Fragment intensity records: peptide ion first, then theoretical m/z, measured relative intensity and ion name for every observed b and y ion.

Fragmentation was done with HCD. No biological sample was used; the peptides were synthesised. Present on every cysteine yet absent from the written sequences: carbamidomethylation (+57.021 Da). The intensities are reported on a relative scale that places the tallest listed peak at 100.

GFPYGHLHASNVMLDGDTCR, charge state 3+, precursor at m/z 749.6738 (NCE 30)
175.12 15 = y1; 205.10 14 = b2; 436.20 28 = y3; 484.20 5 = y8^2+; 490.74 4 = b9^2+; 591.28 33 = b11^2+; 608.25 69 = y5; 640.81 41 = b12^2+; 706.33 15 = b13^2+; 723.27 99 = y6;
738.32 14 = y13^2+; 836.36 100 = y7; 863.39 17 = y15^2+; 891.90 27 = y16^2+; 967.40 86 = y8; 973.44 19 = y17^2+; 1021.96 82 = y18^2+; 1067.51 6 = b10; 1180.51 6 = y10; 1267.54 6 = y11;
1338.58 7 = y12

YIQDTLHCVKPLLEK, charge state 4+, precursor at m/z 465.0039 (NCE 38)
147.11 86 = y1; 276.16 57 = y2; 277.15 12 = b2; 300.19 25 = y5^2+; 375.21 10 = y9^3+; 389.24 70 = y3; 493.79 8 = y8^2+; 502.32 35 = y4; 562.32 40 = y9^2+; 599.38 100 = y5;
727.47 18 = y6; 826.54 14 = y7; 986.57 22 = y8

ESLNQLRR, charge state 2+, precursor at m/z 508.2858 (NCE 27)
175.12 62 = y1; 217.08 8 = b2; 286.68 2 = y4^2+; 331.22 4 = y2; 343.71 5 = y5^2+; 400.25 11 = y6^2+; 443.76 100 = y7^2+; 444.21 2 = b4; 572.27 3 = b5; 572.36 3 = y4;
686.41 5 = y5; 841.45 43 = b7

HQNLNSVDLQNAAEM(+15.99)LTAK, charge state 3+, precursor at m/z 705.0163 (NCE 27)
147.11 18 = y1; 218.15 13 = y2; 266.12 8 = b2; 319.20 13 = y3; 347.67 11 = b6^2+; 380.17 5 = b3; 397.20 6 = b7^2+; 432.28 8 = y4; 454.71 26 = b8^2+; 493.25 15 = b4;
511.26 9 = b9^2+; 579.32 11 = y5; 607.29 18 = b5; 632.31 19 = b11^2+; 667.83 44 = b12^2+; 694.33 32 = b6; 708.36 32 = y6; 779.40 69 = y7; 793.40 27 = b7; 850.43 35 = y8;
908.42 100 = b8; 948.45 9 = b17^2+; 964.48 69 = y9; 988.49 5 = y18^2+; 1021.51 30 = b9; 1092.54 19 = y10; 1263.61 14 = b11; 1320.65 8 = y12

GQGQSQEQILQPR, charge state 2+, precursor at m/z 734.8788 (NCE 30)
175.12 7 = y1; 186.09 32 = b2; 243.11 9 = b3; 272.17 100 = y2; 371.17 5 = b4; 400.23 49 = y3; 458.20 3 = b5; 513.31 40 = y4; 626.40 25 = y5; 715.30 2 = b7;
754.46 29 = y6; 843.36 2 = b8; 883.50 41 = y7; 956.44 6 = b9; 1011.56 28 = y8; 1069.53 5 = b10; 1098.59 66 = y9; 1197.59 5 = b11; 1226.65 4 = y10; 1283.67 26 = y11

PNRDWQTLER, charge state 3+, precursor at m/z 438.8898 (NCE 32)
175.12 53 = y1; 184.61 3 = b3^2+; 209.13 1 = y3^2+; 212.10 6 = b2; 242.12 22 = b4^2+; 259.65 1 = y4^2+; 304.16 28 = y2; 335.16 16 = b5^2+; 368.20 4 = b3; 399.19 10 = b6^2+;
416.72 1 = y6^2+; 417.25 39 = y3; 449.71 1 = b7^2+; 483.23 46 = b4; 518.29 94 = y4; 552.28 12 = y8^2+; 609.30 100 = y9^2+; 646.35 17 = y5; 669.31 21 = b5; 797.37 10 = b6;
832.43 8 = y6; 898.42 2 = b7; 947.46 4 = y7

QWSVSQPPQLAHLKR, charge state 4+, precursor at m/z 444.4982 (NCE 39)
175.12 74 = y1; 277.18 18 = y4^2+; 303.21 20 = y2; 312.70 6 = y5^2+; 315.15 31 = b2; 321.53 4 = y8^3+; 353.89 9 = y9^3+; 369.24 8 = y6^2+; 402.18 23 = b3; 416.30 32 = y3;
433.27 12 = y7^2+; 481.80 100 = y8^2+; 501.25 9 = b4; 530.32 51 = y9^2+; 553.36 50 = y4; 588.28 8 = b5; 624.39 84 = y5; 737.48 100 = y6; 865.54 47 = y7; 962.59 45 = y8;
1059.64 2 = y9

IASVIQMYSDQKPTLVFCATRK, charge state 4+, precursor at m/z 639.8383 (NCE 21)
147.11 4 = y1; 185.13 33 = b2; 272.16 6 = b3; 371.23 4 = b4; 484.31 3 = b5; 605.31 4 = y15^3+; 635.33 54 = y5; 648.99 4 = y16^3+; 691.68 17 = y17^3+; 729.37 45 = y18^3+;
762.40 15 = y19^3+; 782.40 5 = y6; 782.42 5 = y13^2+; 791.41 100 = y20^3+; 815.09 33 = y21^3+; 825.94 4 = y14^2+; 907.47 7 = y15^2+; 972.99 4 = y16^2+; 1037.02 3 = y17^2+

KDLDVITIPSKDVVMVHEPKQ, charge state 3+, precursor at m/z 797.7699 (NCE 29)
147.08 100 = y1; 244.13 29 = b2; 275.17 17 = y2; 357.21 23 = b3; 372.22 87 = y3; 472.24 25 = b4; 484.26 6 = y8^2+; 501.27 9 = y4; 571.31 23 = b5; 638.33 24 = y5;
663.37 30 = b12^2+; 684.39 36 = b6; 712.90 7 = b13^2+; 737.39 17 = y6; 747.39 65 = y13^2+; 785.44 23 = b7; 803.93 12 = y14^2+; 868.43 24 = y7; 898.52 40 = b8; 911.00 12 = y16^2+;
960.53 9 = y17^2+; 967.50 24 = y8; 1010.54 17 = b18^2+; 1066.57 12 = y9; 1074.59 7 = y19^2+; 1132.10 10 = y20^2+; 1181.60 17 = y10; 1493.78 10 = y13

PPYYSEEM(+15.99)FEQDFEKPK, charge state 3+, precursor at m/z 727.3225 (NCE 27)
147.11 12 = y1; 195.11 5 = b2; 244.17 96 = y2; 324.69 14 = y5^2+; 358.18 10 = b3; 372.26 52 = y3; 382.20 5 = y6^2+; 446.23 16 = y7^2+; 501.30 23 = y4; 510.75 13 = y8^2+;
521.24 26 = b4; 584.29 26 = y9^2+; 608.27 20 = b5; 648.37 49 = y5; 657.81 13 = y10^2+; 722.33 21 = y11^2+; 737.31 45 = b6; 763.40 79 = y6; 830.36 5 = y13^2+; 866.36 87 = b7;
891.46 96 = y7; 911.90 20 = y14^2+; 993.43 13 = y15^2+; 1013.39 100 = b8; 1017.43 2 = b16^2+; 1020.50 45 = y8; 1041.95 40 = y16^2+; 1160.46 32 = b9; 1167.57 31 = y9; 1289.50 29 = b10;
1532.59 8 = b12; 1808.70 4 = b14

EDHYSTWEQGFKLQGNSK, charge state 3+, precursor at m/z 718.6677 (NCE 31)
147.11 32 = y1; 234.14 34 = y2; 382.14 100 = b3; 387.73 8 = y7^2+; 405.21 46 = y4; 461.26 9 = y8^2+; 489.77 17 = y9^2+; 533.27 39 = y5; 545.20 36 = b4; 553.80 22 = y10^2+;
618.32 15 = y11^2+; 646.35 74 = y6; 711.36 29 = y12^2+; 733.28 20 = b6; 761.89 15 = y13^2+; 774.45 49 = y7; 805.40 85 = y14^2+; 886.93 74 = y15^2+; 919.36 29 = b7; 921.52 19 = y8;
978.54 66 = y9; 1004.45 6 = b17^2+; 1048.40 23 = b8; 1106.60 18 = y10; 1235.64 6 = y11

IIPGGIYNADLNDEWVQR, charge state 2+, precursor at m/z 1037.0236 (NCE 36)
175.12 49 = y1; 227.18 8 = b2; 303.18 31 = y2; 402.25 23 = y3; 438.27 9 = b5; 588.33 52 = y4; 717.37 87 = y5; 832.39 16 = y6; 946.44 47 = y7; 1059.52 100 = y8;
1174.55 70 = y9; 1245.59 60 = y10; 1359.63 57 = y11; 1522.69 56 = y12; 1692.80 5 = y14; 1749.82 7 = y15; 1846.87 12 = y16

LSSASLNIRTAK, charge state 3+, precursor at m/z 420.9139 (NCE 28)
147.11 9 = y1; 201.12 18 = b2; 218.15 2 = y2; 288.16 1 = b3; 294.70 1 = y5^2+; 319.20 2 = y3; 351.72 2 = y6^2+; 359.19 1 = b4; 408.26 6 = y7^2+; 446.22 1 = b5;
451.77 30 = y8^2+; 475.30 7 = y4; 487.29 25 = y9^2+; 522.30 7 = b10^2+; 530.81 79 = y10^2+; 557.81 1 = b11^2+; 559.31 1 = b6; 574.33 100 = y11^2+; 588.38 7 = y5; 673.35 1 = b7;
702.43 22 = y6; 815.51 9 = y7; 902.54 16 = y8; 973.58 4 = y9

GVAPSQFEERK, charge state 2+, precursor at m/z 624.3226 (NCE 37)
147.11 4 = y1; 157.10 85 = b2; 228.13 16 = b3; 303.21 16 = y2; 418.72 4 = y6^2+; 432.26 21 = y3; 462.23 18 = y7^2+; 510.76 86 = y8^2+; 546.28 23 = y9^2+; 561.30 21 = y4;
708.37 55 = y5; 836.43 29 = y6; 923.46 83 = y7; 1020.51 100 = y8; 1091.55 21 = y9